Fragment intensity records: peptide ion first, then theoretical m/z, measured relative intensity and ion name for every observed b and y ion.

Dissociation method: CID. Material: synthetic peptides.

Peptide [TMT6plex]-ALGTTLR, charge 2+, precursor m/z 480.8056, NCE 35
• 175.119 (44) [y1]
• 245.653 (2) [y4++]
• 274.164 (2) [y5++]
• 288.203 (30) [y2]
• 301.207 (18) [b1]
• 330.706 (3) [y6++]
• 389.251 (3) [y3]
• 414.291 (15) [b2]
• 471.313 (100) [b3]
• 490.298 (7) [y4]
• 547.320 (13) [y5]
• 572.361 (17) [b4]
• 660.404 (22) [y6]
• 673.408 (45) [b5]
• 786.492 (37) [b6]

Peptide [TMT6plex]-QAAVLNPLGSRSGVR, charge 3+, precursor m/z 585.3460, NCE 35
• 175.119 (9) [y1]
• 331.209 (8) [y3]
• 358.229 (23) [b1]
• 359.701 (6) [y7++]
• 418.241 (16) [y4]
• 429.266 (17) [b2]
• 464.770 (34) [y9++]
• 500.303 (48) [b3]
• 521.791 (11) [y10++]
• 574.342 (38) [y5]
• 578.333 (12) [y11++]
• 599.371 (75) [b4]
• 627.867 (14) [y12++]
• 661.374 (5) [y6]
• 663.386 (36) [y13++]
• 668.899 (16) [b11++]
• 698.905 (100) [y14++]
• 712.456 (44) [b5]
• 718.395 (12) [y7]
• 740.925 (33) [b13++]
• 790.460 (64) [b14++]
• 826.498 (55) [b6]
• 831.480 (3) [y8]
• 928.532 (6) [y9]
• 1036.635 (3) [b8]

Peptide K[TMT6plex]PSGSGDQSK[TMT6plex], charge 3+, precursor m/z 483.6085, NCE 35
• 232.158 (2) [y2++]
• 271.679 (4) [b3++]
• 296.187 (10) [y3++]
• 300.189 (3) [b4++]
• 343.705 (11) [b5++]
• 353.700 (4) [y4++]
• 372.216 (13) [b6++]
• 376.276 (56) [y1]
• 382.211 (5) [y5++]
• 425.727 (6) [y6++]
• 429.730 (79) [b7++]
• 454.238 (13) [y7++]
• 455.318 (41) [b2]
• 463.308 (100) [y2]
• 493.759 (50) [b8++]
• 497.754 (8) [y8++]
• 537.275 (24) [b9++]
• 542.350 (8) [b3]
• 546.280 (6) [y9++]
• 591.366 (39) [y3]
• 599.371 (8) [b4]
• 686.403 (10) [b5]
• 706.393 (8) [y4]
• 743.425 (8) [b6]
• 763.415 (6) [y5]
• 858.452 (9) [b7]

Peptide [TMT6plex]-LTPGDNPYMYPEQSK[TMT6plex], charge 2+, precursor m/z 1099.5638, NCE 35
• 343.254 (9) [b1]
• 376.276 (5) [y1]
• 444.302 (22) [b2]
• 463.308 (6) [y2]
• 591.366 (11) [y3]
• 598.376 (2) [b4]
• 713.403 (100) [b5]
• 720.409 (2) [y4]
• 800.879 (3) [y11++]
• 817.462 (86) [y5]
• 827.446 (19) [b6]
• 877.917 (14) [y13++]
• 924.499 (2) [b7]
• 928.440 (8) [y14++]
• 980.525 (42) [y6]
• 1087.562 (4) [b8]
• 1111.566 (11) [y7]
• 1218.603 (22) [b9]
• 1274.629 (6) [y8]
• 1371.682 (29) [y9]
• 1381.666 (26) [b10]
• 1485.724 (78) [y10]
• 1600.751 (2) [y11]
• 1607.761 (3) [b12]
• 1657.773 (1) [y12]
• 1735.820 (2) [b13]
• 1754.826 (26) [y13]
• 1822.852 (2) [b14]
• 1855.873 (6) [y14]

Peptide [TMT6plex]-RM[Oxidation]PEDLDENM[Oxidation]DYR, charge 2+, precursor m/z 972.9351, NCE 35
• 338.182 (86) [y2]
• 843.330 (57) [y6]
• 874.429 (86) [b5]
• 1071.441 (100) [y8]
• 1102.540 (57) [b7]
• 1607.688 (86) [b11]

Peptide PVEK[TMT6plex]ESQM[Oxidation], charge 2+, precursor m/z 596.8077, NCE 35
• 197.128 (7) [b2]
• 294.112 (13) [y2]
• 326.171 (10) [b3]
• 342.218 (7) [b4++]
• 381.144 (10) [y3]
• 406.739 (19) [b5++]
• 434.226 (2) [y5++]
• 450.255 (15) [b6++]
• 498.747 (10) [y6++]
• 510.186 (9) [y4]
• 514.285 (100) [b7++]
• 548.281 (12) [y7++]
• 683.429 (30) [b4]
• 812.472 (45) [b5]
• 867.444 (18) [y5]
• 899.504 (40) [b6]
• 996.487 (26) [y6]
• 1027.562 (37) [b7]
• 1095.555 (2) [y7]

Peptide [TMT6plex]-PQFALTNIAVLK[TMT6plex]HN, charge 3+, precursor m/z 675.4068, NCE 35
• 270.120 (8) [y2]
• 314.192 (2) [y3++]
• 370.734 (5) [y4++]
• 420.269 (4) [y5++]
• 455.282 (7) [b2]
• 455.787 (4) [y6++]
• 512.329 (3) [y7++]
• 569.351 (4) [y8++]
• 602.350 (19) [b3]
• 619.875 (3) [y9++]
• 627.378 (21) [y3]
• 740.462 (22) [y4]
• 785.469 (3) [y12++]
• 786.471 (18) [b5]
• 839.530 (16) [y5]
• 849.499 (1) [y13++]
• 878.050 (100) [b12++]
• 887.519 (7) [b6]
• 910.567 (17) [y6]
• 946.580 (1) [b13++]
• 1001.562 (23) [b7]
• 1023.651 (1) [y7]
• 1114.646 (4) [b8]
• 1185.683 (6) [b9]
• 1284.751 (3) [b10]
• 1397.835 (2) [b11]

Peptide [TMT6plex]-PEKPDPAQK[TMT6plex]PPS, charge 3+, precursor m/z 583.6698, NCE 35
• 203.103 (11) [y2]
• 292.684 (4) [b3++]
• 300.155 (37) [y3]
• 327.223 (4) [b1]
• 393.240 (1) [y5++]
• 398.724 (32) [b5++]
• 447.250 (2) [b6++]
• 456.266 (3) [b2]
• 477.285 (50) [y7++]
• 482.769 (75) [b7++]
• 534.798 (3) [y8++]
• 546.798 (10) [b8++]
• 657.413 (12) [y4]
• 711.893 (3) [y11++]
• 725.427 (100) [b9++]
• 785.472 (7) [y5]
• 796.440 (33) [b5]
• 822.480 (1) [b11++]
• 856.509 (1) [y6]
• 953.562 (15) [y7]
• 964.530 (9) [b7]

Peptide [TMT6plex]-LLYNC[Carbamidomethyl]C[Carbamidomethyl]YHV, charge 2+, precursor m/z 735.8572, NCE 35
• 255.145 (14) [y2]
• 343.254 (9) [b1]
• 418.208 (5) [y3]
• 456.338 (16) [b2]
• 578.239 (5) [y4]
• 619.402 (15) [b3]
• 677.318 (100) [b8++]
• 852.313 (6) [y6]
• 893.475 (10) [b5]
• 1015.376 (8) [y7]
• 1053.506 (29) [b6]
• 1128.460 (9) [y8]
• 1216.569 (84) [b7]

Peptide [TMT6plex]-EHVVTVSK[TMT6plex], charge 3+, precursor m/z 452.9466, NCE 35
• 248.639 (21) [b2++]
• 281.692 (4) [y3++]
• 298.174 (39) [b3++]
• 332.216 (9) [y4++]
• 347.708 (59) [b4++]
• 359.213 (8) [b1]
• 376.276 (41) [y1]
• 381.750 (9) [y5++]
• 398.232 (57) [b5++]
• 431.284 (64) [y6++]
• 447.766 (2) [b6++]
• 463.308 (100) [y2]
• 491.282 (28) [b7++]
• 496.272 (18) [b2]
• 499.813 (3) [y7++]
• 562.376 (29) [y3]
• 595.340 (24) [b3]
• 663.424 (57) [y4]
• 694.409 (21) [b4]
• 762.492 (4) [y5]
• 795.456 (2) [b5]

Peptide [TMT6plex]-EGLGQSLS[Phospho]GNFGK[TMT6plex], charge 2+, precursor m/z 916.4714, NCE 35
• 359.213 (13) [b1]
• 376.276 (80) [y1]
• 416.234 (13) [b2]
• 433.297 (20) [y2]
• 516.260 (4) [y7++]
• 529.318 (43) [b3]
• 580.366 (24) [y3]
• 586.340 (23) [b4]
• 652.316 (6) [y10++]
• 694.409 (34) [y4]
• 708.858 (8) [y11++]
• 714.398 (45) [b5]
• 751.430 (100) [y5]
• 801.430 (58) [b6]
• 918.428 (1) [y6]
• 1031.512 (9) [y7]
• 1081.513 (6) [b8]
• 1118.544 (14) [y8]
• 1138.534 (5) [b9]
• 1246.603 (7) [y9]
• 1252.577 (5) [b10]
• 1303.625 (12) [y10]
• 1399.646 (13) [b11]
• 1416.709 (2) [y11]
• 1456.667 (26) [b12]
• 1473.730 (12) [y12]

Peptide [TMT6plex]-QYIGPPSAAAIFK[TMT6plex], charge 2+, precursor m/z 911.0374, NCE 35
• 358.229 (40) [b1]
• 376.276 (20) [y1]
• 521.292 (84) [b2]
• 523.344 (46) [y2]
• 565.842 (7) [y9++]
• 594.353 (3) [y10++]
• 634.376 (100) [b3]
• 636.428 (20) [y3]
• 691.398 (84) [b4]
• 707.465 (19) [y4]
• 732.427 (2) [y12++]
• 778.502 (19) [y5]
• 788.450 (6) [b5]
• 849.540 (9) [y6]
• 885.503 (1) [b6]

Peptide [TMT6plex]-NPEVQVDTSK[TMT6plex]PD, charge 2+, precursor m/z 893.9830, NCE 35
• 344.213 (18) [b1]
• 570.308 (16) [b3]
• 588.355 (3) [y3]
• 669.377 (13) [b4]
• 675.387 (6) [y4]
• 722.380 (2) [y11++]
• 776.435 (34) [y5]
• 778.938 (100) [b10++]
• 797.435 (16) [b5]
• 827.464 (8) [b11++]
• 896.504 (2) [b6]
• 990.531 (10) [y7]
• 1011.531 (30) [b7]
• 1112.578 (2) [b8]
• 1118.589 (6) [y8]
• 1199.611 (3) [b9]
• 1217.657 (12) [y9]
• 1443.753 (20) [y11]

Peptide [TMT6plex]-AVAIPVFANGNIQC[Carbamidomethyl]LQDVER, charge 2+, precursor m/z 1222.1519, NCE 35
• 400.276 (13) [b2]
• 403.230 (3) [y3]
• 471.313 (40) [b3]
• 518.257 (2) [y4]
• 584.397 (54) [b4]
• 646.315 (2) [y5]
• 681.450 (1) [b5]
• 759.400 (3) [y6]
• 780.518 (7) [b6]
• 919.430 (5) [y7]
• 927.586 (4) [b7]
• 930.457 (3) [y16++]
• 986.999 (2) [y17++]
• 998.624 (4) [b8]
• 1047.489 (5) [y8]
• 1112.667 (3) [b9]
• 1160.573 (3) [y9]
• 1169.688 (1) [b10]
• 1274.616 (1) [y10]
• 1283.731 (2) [b11]
• 1331.637 (8) [y11]
• 1396.815 (4) [b12]
• 1445.680 (9) [y12]
• 1516.717 (9) [y13]
• 1524.874 (3) [b13]
• 1663.786 (12) [y14]
• 1762.854 (2) [y15]
• 1797.988 (1) [b15]
• 1859.907 (100) [y16]
• 1926.047 (1) [b16]
• 1972.991 (7) [y17]